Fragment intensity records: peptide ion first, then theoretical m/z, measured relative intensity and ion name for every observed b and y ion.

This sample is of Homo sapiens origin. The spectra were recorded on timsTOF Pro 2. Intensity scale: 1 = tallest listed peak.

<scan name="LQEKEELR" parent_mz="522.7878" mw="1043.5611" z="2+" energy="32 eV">
<Mz>417.246 546.288 674.383 757.373 803.426 870.457 931.484</Mz>
<i>0.63 0.45 0.37 0.47 1.00 0.55 0.59</i>
<assignment>"y3" "y4" "y5" "b6" "y6" "b7" "y7"</assignment>
</scan>

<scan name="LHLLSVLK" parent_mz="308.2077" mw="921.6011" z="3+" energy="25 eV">
<Mz>251.150 260.197 364.234 446.297 477.318 809.524</Mz>
<i>0.99 0.29 1.00 0.43 0.51 0.06</i>
<assignment>"b2" "y2" "b3" "y4" "b4" "y7"</assignment>
</scan>

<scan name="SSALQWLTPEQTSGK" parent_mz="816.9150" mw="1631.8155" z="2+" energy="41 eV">
<Mz>246.108 291.166 359.193 392.214 487.251 520.273 649.315 673.330 746.368 786.414 847.416 887.462 960.500 984.515 1113.557 1146.579 1241.616 1274.638 1342.664 1387.722</Mz>
<i>0.09 0.10 0.21 0.08 0.22 0.09 0.07 0.42 1.00 0.18 0.87 0.19 0.61 0.03 0.02 0.28 0.03 0.09 0.05 0.04</i>
<assignment>"b3" "y3" "b4" "y4" "b5" "y5" "y6" "b6" "y7" "b7" "y8" "b8" "y9" "b9" "b10" "y10" "b11" "y11" "b12" "y12"</assignment>
</scan>

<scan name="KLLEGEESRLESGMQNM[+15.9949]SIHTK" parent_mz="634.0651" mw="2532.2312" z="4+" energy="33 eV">
<Mz>248.160 249.655 335.692 355.270 366.689 385.219 423.711 484.313 487.740 498.303 521.780 541.334 553.260 578.322 581.771 585.336 642.843 670.377 686.359 714.870 732.371 746.350 780.390 799.420 824.401 844.420 846.414 867.917 901.441 932.438 974.472 974.959 1018.475 1025.470 1042.553 1075.017 1089.991 1105.513 1143.546 1146.533 1249.566 1284.679</Mz>
<i>0.12 0.06 0.17 0.18 0.15 0.42 0.17 0.15 0.14 0.47 0.10 0.11 0.14 0.31 0.24 0.09 0.35 0.12 0.24 1.00 0.29 0.13 0.84 0.12 0.10 0.44 0.51 0.12 0.31 0.09 0.18 0.17 0.11 0.29 0.06 0.19 0.27 0.09 0.08 0.09 0.04 0.20</i>
<assignment>"y2" "y4++" "b6++" "b3" "y6++" "y3" "y7++" "b4" "y8++" "y4" "b9++" "b5" "y9++" "b10++" "y10++" "y5" "b11++" "b6" "b12++" "b13++" "y6" "y13++" "b14++" "b7" "y14++" "b15++" "y7" "y15++" "b16++" "y16++" "y8" "b17++" "b18++" "y18++" "b9" "b19++" "y19++" "y9" "b20++" "y20++" "y11" "b11"</assignment>
</scan>

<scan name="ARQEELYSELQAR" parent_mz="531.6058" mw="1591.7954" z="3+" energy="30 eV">
<Mz>228.146 246.156 307.648 308.674 352.190 356.204 364.190 374.215 433.722 445.722 485.247 487.299 489.238 553.759 614.289 616.341 703.373 727.373 866.437 890.437 977.469 979.521 1106.511 1108.563 1219.595</Mz>
<i>0.09 0.12 0.11 0.07 0.05 0.16 0.10 0.24 0.08 0.15 0.15 0.25 0.09 0.08 0.29 0.22 1.00 0.78 0.31 0.23 0.08 0.06 0.06 0.01 0.02</i>
<assignment>"b2" "y2" "b5++" "y5++" "y6++" "b3" "b6++" "y3" "y7++" "b7++" "b4" "y4" "b8++" "b9++" "b5" "y5" "y6" "b6" "y7" "b7" "b8" "y8" "b9" "y9" "b10"</assignment>
</scan>

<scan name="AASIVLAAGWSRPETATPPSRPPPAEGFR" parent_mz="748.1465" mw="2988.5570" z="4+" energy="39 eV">
<Mz>322.187 343.198 442.266 555.350 697.424 705.380 790.913 870.447 903.960 1118.567 1183.658 1210.633</Mz>
<i>0.45 0.56 0.44 0.50 0.50 0.71 0.42 0.30 1.00 0.40 0.26 0.42</i>
<assignment>"y2" "b4" "b5" "b6" "b8" "b14++" "y15++" "y8" "y17++" "y20++" "b12" "y11"</assignment>
</scan>

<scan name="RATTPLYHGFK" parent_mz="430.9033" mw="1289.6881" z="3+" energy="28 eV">
<Mz>244.634 326.166 329.193 351.203 402.224 430.241 431.235 470.754 488.262 499.264 572.799 640.378 651.325 764.409 803.441 861.462</Mz>
<i>0.36 0.19 0.22 0.48 0.30 1.00 0.30 0.33 0.74 0.32 0.27 0.85 0.78 0.73 0.53 0.37</i>
<assignment>"y4++" "y5++" "b3" "y3" "b7++" "b4" "y7++" "b8++" "y4" "b9++" "b10++" "b6" "y5" "y6" "b7" "y7"</assignment>
</scan>

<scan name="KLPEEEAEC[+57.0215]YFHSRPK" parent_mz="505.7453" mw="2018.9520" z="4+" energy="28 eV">
<Mz>242.186 244.153 339.239 467.748 468.282 487.299 547.764 597.324 612.285 624.358 625.274 647.803 712.325 726.367 771.426 776.846 797.404 934.489 1094.520 1249.541</Mz>
<i>0.05 0.45 0.23 0.53 0.61 0.52 0.58 0.32 0.58 0.92 0.06 1.00 0.62 0.69 0.27 0.44 0.30 0.24 0.71 0.05</i>
<assignment>"b2" "y4++" "b3" "y7++" "b4" "y4" "y8++" "b5" "y9++" "y5" "b10++" "y10++" "y11++" "b6" "y6" "y12++" "b7" "y7" "y8" "b10"</assignment>
</scan>

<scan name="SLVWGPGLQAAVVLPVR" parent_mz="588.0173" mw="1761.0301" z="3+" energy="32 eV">
<Mz>371.240 583.393 731.930 824.535 952.594 1009.547 1122.699 1179.652</Mz>
<i>0.86 0.60 0.51 1.00 0.92 0.89 0.51 0.49</i>
<assignment>"y3" "y5" "y14++" "y8" "y9" "b10" "y11" "b12"</assignment>
</scan>